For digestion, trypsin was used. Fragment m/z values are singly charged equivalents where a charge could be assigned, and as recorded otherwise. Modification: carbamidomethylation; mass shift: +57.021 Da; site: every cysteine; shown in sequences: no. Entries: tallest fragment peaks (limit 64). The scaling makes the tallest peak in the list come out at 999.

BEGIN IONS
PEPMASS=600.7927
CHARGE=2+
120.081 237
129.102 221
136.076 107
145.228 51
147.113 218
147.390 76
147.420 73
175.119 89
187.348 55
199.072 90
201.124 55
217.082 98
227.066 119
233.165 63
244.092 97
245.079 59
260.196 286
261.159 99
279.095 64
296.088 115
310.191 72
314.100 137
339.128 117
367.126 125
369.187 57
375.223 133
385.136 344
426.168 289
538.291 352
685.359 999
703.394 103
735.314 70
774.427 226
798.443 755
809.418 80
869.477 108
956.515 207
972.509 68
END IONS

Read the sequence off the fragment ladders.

At charge 2+, a precursor m/z of 600.7927 gives a neutral mass of 1199.571 Da.

From a start of water plus a proton (19.018), the y ions read from the C-terminal end:
y1 147.113: +128.095 = K
y2 260.196: +113.083 = L/I
y3 375.223: +115.027 = D
y4 538.291: +163.068 = Y
y5 685.359: +147.068 = F
y6 798.443: +113.084 = L/I
y7 869.477: +71.034 = A
y8 956.515: +87.038 = S
Mass difference, last y ion to MH+: 244.06 = a mass that would fit D + E

Partial sequence: <244.06>SALFYDLK. Mass does not tell L from I, so L stands for either.

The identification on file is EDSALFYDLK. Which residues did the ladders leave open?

- ED: calculated 244.070, observed 244.06
Total: 1199.571 Da calculated, 1199.571 Da from the precursor.

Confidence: 99%
Fragment assignments:
y1 147.113
y2 260.196
y3 375.223
y4 538.291
y5 685.359
y6 798.443
y7 869.477
y8 956.515
b2 245.079
y1-H2O 129.102
b2-H2O 227.066
b3-H2O 314.100
b4-H2O 385.136
a2 217.082
internal LF-CO 233.165
internal LF 261.159
internal FYD 426.168
imm. F 120.081
imm. Y 136.076